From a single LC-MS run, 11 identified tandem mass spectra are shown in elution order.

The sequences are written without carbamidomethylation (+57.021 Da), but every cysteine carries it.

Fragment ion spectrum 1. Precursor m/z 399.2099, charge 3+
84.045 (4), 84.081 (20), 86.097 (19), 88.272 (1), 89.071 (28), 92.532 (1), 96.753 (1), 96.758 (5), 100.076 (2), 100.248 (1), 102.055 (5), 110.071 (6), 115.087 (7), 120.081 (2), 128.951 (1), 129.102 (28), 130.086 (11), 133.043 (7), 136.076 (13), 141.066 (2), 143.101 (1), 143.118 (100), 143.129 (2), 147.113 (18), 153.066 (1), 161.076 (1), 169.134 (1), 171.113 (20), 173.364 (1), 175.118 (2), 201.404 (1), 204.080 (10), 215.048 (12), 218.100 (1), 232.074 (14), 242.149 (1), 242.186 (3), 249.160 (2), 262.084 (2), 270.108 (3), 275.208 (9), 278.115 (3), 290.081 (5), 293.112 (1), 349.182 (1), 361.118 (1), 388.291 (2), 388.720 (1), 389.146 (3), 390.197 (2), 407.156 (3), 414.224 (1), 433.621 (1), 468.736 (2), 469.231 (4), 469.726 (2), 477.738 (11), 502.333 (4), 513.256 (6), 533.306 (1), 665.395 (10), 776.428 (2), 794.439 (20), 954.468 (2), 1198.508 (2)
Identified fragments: y1 147.113, y2 275.208, y3 388.291, y4 502.333, y5 665.395, y6 794.439, y7 954.468, y7(2+) 477.738, y8(2+) 513.256, b2 171.113, b3 242.149, y1-H2O 129.102, y1-NH3 130.086, y6-H2O 776.428, y6-H2O(2+) 388.720, y7-H2O(2+) 468.736, a2 143.118, internal-AC-CO 204.080, internal-AC 232.074, internal-LK 242.186, internal-CE-CO 262.084, internal-YN 278.115, internal-CE 290.081, internal-EY 293.112, internal-ACE 361.118, internal-EYN-H2O 389.146, internal-EYN 407.156, immonium E-H2O 84.045, immonium K-NH3 84.081, immonium L/I 86.097, immonium E 102.055, immonium C(cam) 133.043, immonium Y 136.076
Suggested sequence: AVACEYNLKK (prob. 99%)
Monoisotopic mass: 1194.6067 Da
Precursor neutral mass: 1194.608 Da

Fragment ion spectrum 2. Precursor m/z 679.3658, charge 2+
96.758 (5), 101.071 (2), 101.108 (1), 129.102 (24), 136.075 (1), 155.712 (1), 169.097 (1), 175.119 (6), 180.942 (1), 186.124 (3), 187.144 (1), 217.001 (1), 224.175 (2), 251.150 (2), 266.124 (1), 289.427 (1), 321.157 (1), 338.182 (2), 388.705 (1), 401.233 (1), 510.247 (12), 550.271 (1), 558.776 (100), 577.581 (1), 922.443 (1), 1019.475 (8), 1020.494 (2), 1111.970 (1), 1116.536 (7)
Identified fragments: y1 175.119, y8 922.443, y9 1019.475, y9(2+) 510.247, y10 1116.536, y10(2+) 558.776, y10-NH3(2+) 550.271, b2-H2O 224.175, a1 101.108, immonium Q 101.071
Suggested sequence: KLPPTSATCQVR (prob. 90%)
Monoisotopic mass: 1356.7184 Da
Precursor neutral mass: 1356.717 Da

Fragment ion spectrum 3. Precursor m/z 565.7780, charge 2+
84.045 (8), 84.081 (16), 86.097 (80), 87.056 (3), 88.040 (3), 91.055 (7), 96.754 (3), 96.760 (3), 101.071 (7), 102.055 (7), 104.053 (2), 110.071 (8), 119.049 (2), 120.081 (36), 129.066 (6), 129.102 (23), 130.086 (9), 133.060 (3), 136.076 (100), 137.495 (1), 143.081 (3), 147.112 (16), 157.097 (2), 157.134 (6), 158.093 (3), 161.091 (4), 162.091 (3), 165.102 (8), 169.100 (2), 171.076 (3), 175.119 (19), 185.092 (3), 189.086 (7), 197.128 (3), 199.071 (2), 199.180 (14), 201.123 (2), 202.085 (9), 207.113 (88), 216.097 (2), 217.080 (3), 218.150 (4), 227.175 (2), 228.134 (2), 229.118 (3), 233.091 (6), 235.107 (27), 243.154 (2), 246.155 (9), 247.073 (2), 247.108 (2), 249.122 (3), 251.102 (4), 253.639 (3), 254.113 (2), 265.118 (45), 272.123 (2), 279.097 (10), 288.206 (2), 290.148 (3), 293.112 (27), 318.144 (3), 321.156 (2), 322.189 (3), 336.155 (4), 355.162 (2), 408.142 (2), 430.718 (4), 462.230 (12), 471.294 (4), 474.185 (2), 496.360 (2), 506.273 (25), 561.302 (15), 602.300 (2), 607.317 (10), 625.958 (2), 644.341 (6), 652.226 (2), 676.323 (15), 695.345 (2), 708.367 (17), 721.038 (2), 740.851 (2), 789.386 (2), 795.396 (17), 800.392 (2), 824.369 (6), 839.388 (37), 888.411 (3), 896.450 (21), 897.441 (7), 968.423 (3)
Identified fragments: y1 175.119, y4 506.273, y5 607.317, y6 708.367, y7 795.396, y8 896.450, b2 235.107, b3 336.155, y1-NH3 158.093, y2-NH3 321.156, b3-H2O 318.144, a2 207.113, internal-TS-CO 161.091, internal-TS-H2O 171.076, internal-TS 189.086, internal-FT 249.122, immonium F 120.081, immonium Y 136.076
Suggested sequence: SFTSTTPAYR (prob. 99%)
Monoisotopic mass: 1129.5404 Da
Precursor neutral mass: 1129.541 Da
Likely co-fragmented peptide: YEYDVSEAR, charge 2, m/z 566.25; its peaks: y2 246.155, b2 293.112, y4 462.230, y5 561.302, y6 676.323, y7 839.388

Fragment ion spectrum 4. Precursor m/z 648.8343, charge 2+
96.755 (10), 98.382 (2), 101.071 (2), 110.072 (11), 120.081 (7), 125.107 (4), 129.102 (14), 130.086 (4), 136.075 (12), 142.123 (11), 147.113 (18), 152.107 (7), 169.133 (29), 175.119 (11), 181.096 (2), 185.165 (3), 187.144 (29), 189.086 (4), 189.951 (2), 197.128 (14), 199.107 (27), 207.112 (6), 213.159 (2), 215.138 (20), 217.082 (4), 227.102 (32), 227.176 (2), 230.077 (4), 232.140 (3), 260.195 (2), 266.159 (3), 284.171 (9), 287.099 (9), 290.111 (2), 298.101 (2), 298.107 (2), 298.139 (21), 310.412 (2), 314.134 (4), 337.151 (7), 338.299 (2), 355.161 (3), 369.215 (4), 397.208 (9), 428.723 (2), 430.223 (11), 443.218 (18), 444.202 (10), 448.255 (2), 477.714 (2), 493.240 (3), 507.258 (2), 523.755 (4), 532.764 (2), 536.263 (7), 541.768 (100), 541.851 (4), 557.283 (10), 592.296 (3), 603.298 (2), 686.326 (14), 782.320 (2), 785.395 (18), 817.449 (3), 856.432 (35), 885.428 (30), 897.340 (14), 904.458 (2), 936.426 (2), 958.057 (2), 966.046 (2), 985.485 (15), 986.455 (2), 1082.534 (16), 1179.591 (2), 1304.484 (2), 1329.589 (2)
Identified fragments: y1 147.113, y2 284.171, y3 444.202, y4 557.283, y5 686.326, y6 785.395, y7 856.432, y7(2+) 428.723, y8 985.485, y8(2+) 493.240, y9 1082.534, y9(2+) 541.768, y10(2+) 592.296, b2 215.138, y1-H2O 129.102, y1-NH3 130.086, y2-H2O 266.159, y9-H2O(2+) 532.764, b2-H2O 197.128, a2 187.144, internal-TP-H2O 181.096, internal-TP 199.107, internal-PE 227.102, internal-PEA 298.139, internal-PEAV 397.208, immonium H 110.072
Suggested sequence: LTPEAVEICHK (prob. 99%)
Monoisotopic mass: 1295.6544 Da
Precursor neutral mass: 1295.654 Da

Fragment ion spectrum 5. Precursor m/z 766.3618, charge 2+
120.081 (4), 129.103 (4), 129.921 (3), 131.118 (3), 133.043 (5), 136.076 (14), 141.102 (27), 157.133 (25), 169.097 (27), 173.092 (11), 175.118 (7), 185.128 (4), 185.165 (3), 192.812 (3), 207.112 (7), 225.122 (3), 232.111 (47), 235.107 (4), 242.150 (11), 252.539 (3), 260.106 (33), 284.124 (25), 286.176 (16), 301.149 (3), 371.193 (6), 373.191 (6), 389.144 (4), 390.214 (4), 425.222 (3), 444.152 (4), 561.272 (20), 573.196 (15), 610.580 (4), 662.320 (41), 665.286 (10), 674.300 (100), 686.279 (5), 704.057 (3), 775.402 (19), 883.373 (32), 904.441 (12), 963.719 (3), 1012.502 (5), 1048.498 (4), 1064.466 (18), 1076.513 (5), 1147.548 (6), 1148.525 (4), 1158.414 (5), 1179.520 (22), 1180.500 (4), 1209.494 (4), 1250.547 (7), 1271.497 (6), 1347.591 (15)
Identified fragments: y1 175.118, y5 561.272, y6 662.320, y7 775.402, y8 904.441, y11 1250.547, y12 1347.591, y12(2+) 674.300, b2 185.128, a2 157.133, internal-PA-CO 141.102, internal-PA 169.097, internal-PAD 284.124, internal-PADC 444.152, internal-PADCE 573.196, internal-PADCEI 686.279, immonium C(cam) 133.043
Suggested sequence: ALPADCEITGNTNR (prob. 99%)
Monoisotopic mass: 1530.7097 Da
Precursor neutral mass: 1530.709 Da

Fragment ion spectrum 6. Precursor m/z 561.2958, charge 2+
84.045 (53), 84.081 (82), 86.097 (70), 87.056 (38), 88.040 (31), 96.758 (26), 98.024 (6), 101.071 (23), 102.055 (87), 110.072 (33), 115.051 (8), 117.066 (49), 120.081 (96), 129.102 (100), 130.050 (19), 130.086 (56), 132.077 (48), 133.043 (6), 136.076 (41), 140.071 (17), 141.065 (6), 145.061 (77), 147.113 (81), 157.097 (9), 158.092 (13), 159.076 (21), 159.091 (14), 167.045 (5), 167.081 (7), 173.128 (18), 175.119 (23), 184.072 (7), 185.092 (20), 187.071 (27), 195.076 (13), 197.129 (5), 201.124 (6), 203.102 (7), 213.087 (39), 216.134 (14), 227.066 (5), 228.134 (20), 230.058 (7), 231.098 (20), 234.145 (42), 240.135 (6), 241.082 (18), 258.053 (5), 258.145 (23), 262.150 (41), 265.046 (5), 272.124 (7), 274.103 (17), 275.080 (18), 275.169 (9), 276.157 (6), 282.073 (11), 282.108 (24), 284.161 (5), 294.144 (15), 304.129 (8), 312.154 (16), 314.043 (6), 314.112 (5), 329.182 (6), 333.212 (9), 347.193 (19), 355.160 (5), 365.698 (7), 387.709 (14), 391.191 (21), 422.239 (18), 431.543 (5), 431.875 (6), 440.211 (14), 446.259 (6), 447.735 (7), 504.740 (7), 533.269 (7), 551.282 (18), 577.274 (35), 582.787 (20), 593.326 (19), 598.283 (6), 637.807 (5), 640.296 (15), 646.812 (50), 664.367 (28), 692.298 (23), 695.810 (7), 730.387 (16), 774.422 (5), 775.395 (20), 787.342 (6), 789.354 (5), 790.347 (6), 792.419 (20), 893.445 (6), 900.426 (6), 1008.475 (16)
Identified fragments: y1 147.113, y2 275.169, y3 422.239, y4 551.282, y5 664.367, y6 792.419, b2 231.098, y1-H2O 129.102, y1-NH3 130.086, y2-NH3 258.145, y4-H2O 533.269, y6-NH3 775.395, y6-H2O(2+) 387.709, b2-H2O 213.087, b3-H2O 312.154, b4-H2O 440.211, a1 102.055, a2 203.102, internal-TVQ 329.182, immonium E-H2O 84.045, immonium K-NH3 84.081, immonium L/I 86.097, immonium Q 101.071, immonium F 120.081
Suggested sequence: ETVQIEFQK (prob. 99%)
Monoisotopic mass: 1120.5764 Da
Precursor neutral mass: 1120.577 Da

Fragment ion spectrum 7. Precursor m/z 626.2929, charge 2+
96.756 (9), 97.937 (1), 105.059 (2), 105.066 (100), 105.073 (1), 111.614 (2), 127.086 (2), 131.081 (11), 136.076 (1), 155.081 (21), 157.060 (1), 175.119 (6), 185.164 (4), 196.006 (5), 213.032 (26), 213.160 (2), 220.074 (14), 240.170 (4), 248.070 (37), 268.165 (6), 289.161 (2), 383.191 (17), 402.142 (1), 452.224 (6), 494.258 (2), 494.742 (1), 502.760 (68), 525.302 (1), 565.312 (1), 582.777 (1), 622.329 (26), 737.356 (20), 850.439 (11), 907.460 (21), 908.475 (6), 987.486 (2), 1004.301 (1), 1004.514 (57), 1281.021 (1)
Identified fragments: y1 175.119, y2 289.161, y3 452.224, y4 565.312, y5 622.329, y6 737.356, y7 850.439, y8 907.460, y9 1004.514, y9(2+) 502.760, y10(2+) 582.777, b2 248.070, b4 402.142, y9-NH3 987.486, a2 220.074, internal-PG-CO 127.086, internal-PG 155.081, internal-PGL 268.165, internal-PGLD 383.191, immonium Y 136.076
Suggested sequence: SCPGLDGLYNR (prob. 99%)
Monoisotopic mass: 1250.5714 Da
Precursor neutral mass: 1250.571 Da

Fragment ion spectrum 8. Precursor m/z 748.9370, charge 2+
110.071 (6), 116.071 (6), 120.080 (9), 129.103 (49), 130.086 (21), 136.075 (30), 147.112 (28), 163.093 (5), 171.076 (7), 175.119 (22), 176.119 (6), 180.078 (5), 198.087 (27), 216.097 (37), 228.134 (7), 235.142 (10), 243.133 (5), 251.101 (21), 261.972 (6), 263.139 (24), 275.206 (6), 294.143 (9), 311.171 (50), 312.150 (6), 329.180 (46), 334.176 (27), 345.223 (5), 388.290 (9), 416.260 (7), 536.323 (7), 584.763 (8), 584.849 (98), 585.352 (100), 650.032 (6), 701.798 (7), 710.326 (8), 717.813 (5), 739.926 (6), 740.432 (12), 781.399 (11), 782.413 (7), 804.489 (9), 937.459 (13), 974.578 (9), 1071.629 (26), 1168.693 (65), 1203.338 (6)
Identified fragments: y1 147.112, y2 275.206, y3 388.290, y7 804.489, y9 974.578, y10 1071.629, y10(2+) 536.323, y11 1168.693, y11(2+) 584.849, b2 216.097, b3 329.180, y1-H2O 129.103, y1-NH3 130.086, b2-H2O 198.087, b3-H2O 311.171, b3-NH3 312.150, precursor-H2O(2+) 739.926, y11(2+) isotope 585.352
Suggested sequence: QSLPPGLTVTDIKK (prob. 99%)
Monoisotopic mass: 1495.8610 Da
Precursor neutral mass: 1495.859 Da

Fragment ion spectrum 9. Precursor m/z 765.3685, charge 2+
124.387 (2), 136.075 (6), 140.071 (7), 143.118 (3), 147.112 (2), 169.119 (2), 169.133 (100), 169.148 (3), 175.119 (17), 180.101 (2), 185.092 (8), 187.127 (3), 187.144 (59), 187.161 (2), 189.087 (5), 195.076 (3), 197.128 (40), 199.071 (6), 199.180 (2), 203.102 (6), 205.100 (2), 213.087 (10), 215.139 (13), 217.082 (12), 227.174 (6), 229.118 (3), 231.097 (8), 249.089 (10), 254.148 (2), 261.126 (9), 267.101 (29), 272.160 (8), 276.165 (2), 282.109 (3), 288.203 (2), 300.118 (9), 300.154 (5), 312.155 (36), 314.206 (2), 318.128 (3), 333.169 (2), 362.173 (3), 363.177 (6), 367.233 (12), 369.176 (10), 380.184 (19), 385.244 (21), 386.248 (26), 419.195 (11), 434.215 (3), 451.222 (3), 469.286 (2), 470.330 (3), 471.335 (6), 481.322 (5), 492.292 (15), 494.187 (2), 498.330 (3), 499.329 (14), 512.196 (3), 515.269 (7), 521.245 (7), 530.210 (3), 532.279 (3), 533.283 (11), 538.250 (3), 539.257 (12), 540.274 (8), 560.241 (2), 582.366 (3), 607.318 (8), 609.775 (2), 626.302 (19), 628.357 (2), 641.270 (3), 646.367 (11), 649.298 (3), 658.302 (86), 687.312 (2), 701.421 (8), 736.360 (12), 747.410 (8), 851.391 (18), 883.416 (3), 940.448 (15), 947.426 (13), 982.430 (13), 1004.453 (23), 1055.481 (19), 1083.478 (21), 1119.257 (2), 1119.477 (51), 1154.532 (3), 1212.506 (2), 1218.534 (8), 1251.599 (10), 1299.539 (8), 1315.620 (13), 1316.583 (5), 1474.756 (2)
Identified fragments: y1 175.119, y2 276.165, y4 540.274, y5 687.312, y7 947.426, y8 1004.453, y9 1119.477, y9(2+) 560.241, y10 1218.534, y10(2+) 609.775, y11(2+) 658.302, b2 215.139, y8-CH4SO 940.448, y9-CH4SO 1055.481, y11-CH4SO 1251.599, y11-CH4SO(2+) 626.302, y11-H2O(2+) 649.298, b2-H2O 197.128, a2 187.144, internal-PVD 312.155, internal-PVDG 369.176, immonium Y 136.075
Suggested sequence: TIPVDGPYM(ox)TYTR (prob. 99%)
Monoisotopic mass: 1528.7232 Da
Precursor neutral mass: 1528.722 Da
Likely co-fragmented peptide: ETSETMDEDGFLR, charge 2, m/z 765.32; its peaks: b2 231.097, y2 288.203, b3 318.128, y4 492.292, y5 607.318, y6 736.360, y7 851.391, y8 982.430, y9 1083.478

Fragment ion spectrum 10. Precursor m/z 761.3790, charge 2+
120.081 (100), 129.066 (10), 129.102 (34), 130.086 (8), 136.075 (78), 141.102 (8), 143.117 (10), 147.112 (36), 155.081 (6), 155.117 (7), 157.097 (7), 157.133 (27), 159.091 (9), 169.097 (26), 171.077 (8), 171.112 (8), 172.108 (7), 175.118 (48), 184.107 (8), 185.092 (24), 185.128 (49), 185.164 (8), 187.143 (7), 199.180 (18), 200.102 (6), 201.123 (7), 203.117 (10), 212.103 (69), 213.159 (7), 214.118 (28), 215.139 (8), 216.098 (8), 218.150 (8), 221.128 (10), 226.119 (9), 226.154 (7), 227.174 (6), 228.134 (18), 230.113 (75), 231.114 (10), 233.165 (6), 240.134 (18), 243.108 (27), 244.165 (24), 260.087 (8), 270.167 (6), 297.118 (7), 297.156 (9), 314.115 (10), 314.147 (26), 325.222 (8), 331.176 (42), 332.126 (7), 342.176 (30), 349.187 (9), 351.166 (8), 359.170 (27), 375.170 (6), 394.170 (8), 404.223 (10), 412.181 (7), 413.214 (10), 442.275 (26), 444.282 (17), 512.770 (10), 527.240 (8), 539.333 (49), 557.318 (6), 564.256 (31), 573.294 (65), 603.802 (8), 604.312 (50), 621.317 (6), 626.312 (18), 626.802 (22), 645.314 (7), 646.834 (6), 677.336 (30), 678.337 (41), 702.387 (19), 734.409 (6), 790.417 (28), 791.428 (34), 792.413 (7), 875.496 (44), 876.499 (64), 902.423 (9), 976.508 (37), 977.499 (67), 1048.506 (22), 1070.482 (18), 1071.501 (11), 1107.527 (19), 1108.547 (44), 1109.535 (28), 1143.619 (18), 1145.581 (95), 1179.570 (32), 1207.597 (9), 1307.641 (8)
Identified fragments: y1 147.112, y2 244.165, y5 621.317, y6 734.409, y9 977.499, y11 1145.581, y11(2+) 573.294, y12(2+) 646.834, b2 129.066, b3 230.113, y1-H2O 129.102, y1-NH3 130.086, y2-H2O 226.154, b3-H2O 212.103, b4-H2O 359.170, internal-AGA 200.102, internal-PAG 226.119, internal-PAGA 297.156, internal-PAGAD 412.181, immonium F 120.081
Suggested sequence: GATFPAGADITEFPK (prob. 90%)
Monoisotopic mass: 1520.7511 Da
Precursor neutral mass: 1520.743 Da
Likely co-fragmented peptide: VNQAMWLLCTGAR, charge 2, m/z 760.38; its peaks: y1 175.118, b2 214.118, b3 342.176, y4 404.223, b4 413.214, y5 564.256, y6 677.336, y7 790.417, y8 976.508

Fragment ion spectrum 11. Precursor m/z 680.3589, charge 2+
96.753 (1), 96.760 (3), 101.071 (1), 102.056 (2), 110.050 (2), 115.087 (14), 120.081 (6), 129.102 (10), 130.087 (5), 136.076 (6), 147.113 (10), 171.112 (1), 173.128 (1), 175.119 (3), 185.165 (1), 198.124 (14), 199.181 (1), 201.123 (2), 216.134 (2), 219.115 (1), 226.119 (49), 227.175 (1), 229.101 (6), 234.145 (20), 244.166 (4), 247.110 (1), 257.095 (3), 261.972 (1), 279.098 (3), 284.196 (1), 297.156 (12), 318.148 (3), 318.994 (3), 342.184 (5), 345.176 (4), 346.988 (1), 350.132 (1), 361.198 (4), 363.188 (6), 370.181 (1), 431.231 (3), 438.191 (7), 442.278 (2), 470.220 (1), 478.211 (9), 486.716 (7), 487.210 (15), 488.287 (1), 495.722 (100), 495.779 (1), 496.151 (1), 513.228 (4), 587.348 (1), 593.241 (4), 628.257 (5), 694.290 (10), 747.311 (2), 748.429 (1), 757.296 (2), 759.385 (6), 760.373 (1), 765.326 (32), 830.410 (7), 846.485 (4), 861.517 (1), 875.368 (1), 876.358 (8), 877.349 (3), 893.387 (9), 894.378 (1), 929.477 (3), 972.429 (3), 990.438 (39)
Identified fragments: y1 175.119, y2 361.198, y6 759.385, y7 830.410, y8 929.477, b2 171.112, b3 284.196, b4 431.231
Suggested sequence: LGLM(ox)VAPVSDWR (prob. 90%)
Monoisotopic mass: 1358.7017 Da
Precursor neutral mass: 1358.703 Da

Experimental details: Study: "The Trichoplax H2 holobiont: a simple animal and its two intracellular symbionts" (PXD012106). The sample analysed here came from Trichoplax sp. H2. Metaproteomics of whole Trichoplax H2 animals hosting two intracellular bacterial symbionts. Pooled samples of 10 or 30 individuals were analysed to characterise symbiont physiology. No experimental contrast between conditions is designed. Conditions of this sample: material: whole animals. Protein cleavage by trypsin. Spectra were acquired by HCD fragmentation; the instrument was Q Exactive.